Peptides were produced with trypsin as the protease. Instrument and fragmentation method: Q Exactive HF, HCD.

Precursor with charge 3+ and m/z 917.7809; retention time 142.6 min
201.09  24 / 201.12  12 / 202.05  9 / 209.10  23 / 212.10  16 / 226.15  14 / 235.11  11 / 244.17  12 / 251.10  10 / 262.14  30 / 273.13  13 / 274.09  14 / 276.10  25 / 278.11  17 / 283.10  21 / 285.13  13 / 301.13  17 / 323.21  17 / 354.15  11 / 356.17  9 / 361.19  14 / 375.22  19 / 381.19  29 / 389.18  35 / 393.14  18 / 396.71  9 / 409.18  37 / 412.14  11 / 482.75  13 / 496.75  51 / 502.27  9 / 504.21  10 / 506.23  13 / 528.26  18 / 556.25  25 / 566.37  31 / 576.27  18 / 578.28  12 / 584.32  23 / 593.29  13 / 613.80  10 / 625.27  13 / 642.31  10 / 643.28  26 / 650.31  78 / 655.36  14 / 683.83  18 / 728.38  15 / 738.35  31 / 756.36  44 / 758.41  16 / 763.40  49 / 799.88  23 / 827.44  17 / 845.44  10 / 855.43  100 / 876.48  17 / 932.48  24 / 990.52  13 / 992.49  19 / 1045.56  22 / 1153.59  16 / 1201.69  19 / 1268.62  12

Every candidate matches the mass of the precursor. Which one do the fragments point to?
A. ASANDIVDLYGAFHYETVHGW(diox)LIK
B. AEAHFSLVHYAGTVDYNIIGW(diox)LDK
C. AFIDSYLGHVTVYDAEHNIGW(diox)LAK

Candidate B.

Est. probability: 0.90
Assigned peaks:
b2+	201.09
int. SL	201.12
int. AH	209.10
int. FS	235.11
y2+	262.14
int. HY-CO	273.13
int. GW(diox)	276.10
int. YN	278.11
int. HF	285.13
int. HY	301.13
int. AHF	356.17
y3+	375.22
a4+	381.19
int. IGW(diox)	389.18
int. DYN	393.14
b4+	409.18
b9++	496.75
int. IIGW(diox)	502.27
int. GW(diox)LD	504.21
int. DYNI	506.23
a5+	528.26
b5+	556.25
y4-NH3+	576.27
b10++	578.28
y4+	593.29
b11++	613.80
b6-H2O+	625.27
b12++	642.31
b6+	643.28
y5+	650.31
b13-H2O++	683.83
b7-H2O+	738.35
b7+	756.36
y6+	763.40
b15++	799.88
a8+	827.44
b8+	855.43
y7+	876.48
y8+	990.52
b9+	992.49
y9+	1153.59
y10+	1268.62